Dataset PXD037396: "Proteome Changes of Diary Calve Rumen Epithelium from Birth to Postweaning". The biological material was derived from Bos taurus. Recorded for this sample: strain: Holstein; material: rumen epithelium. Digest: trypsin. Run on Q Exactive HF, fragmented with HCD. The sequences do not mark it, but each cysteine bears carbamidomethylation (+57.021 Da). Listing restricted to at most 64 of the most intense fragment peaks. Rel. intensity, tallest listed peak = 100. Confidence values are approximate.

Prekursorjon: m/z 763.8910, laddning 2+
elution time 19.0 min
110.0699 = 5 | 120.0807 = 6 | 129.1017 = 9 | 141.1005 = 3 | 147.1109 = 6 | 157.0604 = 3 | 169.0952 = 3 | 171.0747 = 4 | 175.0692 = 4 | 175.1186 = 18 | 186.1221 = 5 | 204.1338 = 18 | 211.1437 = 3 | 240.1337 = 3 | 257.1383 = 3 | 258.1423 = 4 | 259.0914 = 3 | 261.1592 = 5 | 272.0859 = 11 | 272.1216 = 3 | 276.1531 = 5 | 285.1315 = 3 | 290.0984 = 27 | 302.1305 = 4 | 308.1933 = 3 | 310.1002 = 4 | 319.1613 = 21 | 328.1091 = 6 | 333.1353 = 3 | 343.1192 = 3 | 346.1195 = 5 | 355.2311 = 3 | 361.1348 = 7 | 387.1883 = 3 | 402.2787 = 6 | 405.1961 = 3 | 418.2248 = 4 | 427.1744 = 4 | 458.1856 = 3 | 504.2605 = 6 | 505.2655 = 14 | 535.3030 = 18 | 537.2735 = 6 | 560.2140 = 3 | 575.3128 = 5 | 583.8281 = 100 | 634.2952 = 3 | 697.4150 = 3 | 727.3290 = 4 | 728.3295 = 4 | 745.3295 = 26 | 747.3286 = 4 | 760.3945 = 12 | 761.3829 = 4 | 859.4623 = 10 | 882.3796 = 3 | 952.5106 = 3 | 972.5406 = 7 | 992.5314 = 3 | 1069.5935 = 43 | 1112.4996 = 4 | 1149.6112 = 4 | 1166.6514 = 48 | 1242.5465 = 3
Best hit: SSDAPPLVNEDVKR
Est. probability: 99%
Elemental formula: C64H107N19O24
Calculated mass: 1525.7736 Da
Explained intensity: 57%
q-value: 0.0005
Protein's organism: Bos taurus
Observed mass: 1525.767 Da
Peptide ends: one end was not made by the enzyme
Stretches of unproven order: N9-D11, V12-K13
Annotation: 583.8281 y10 2+; 1166.6514 y10; 1069.5935 y9; 290.0984 b3; 175.1186 y1; 535.3030 y9 2+; 760.3945 y6; 272.0859 b3-H2O; 859.4623 y7; 361.1348 b4; 972.5406 y8; 402.2787 y3; 575.3128 y10-NH3 2+; 175.0692 b2; 169.0952 int(AP); 211.1437 int(PL); 141.1005 int(AP-CO); 157.0604 b2-H2O; 458.1856 b5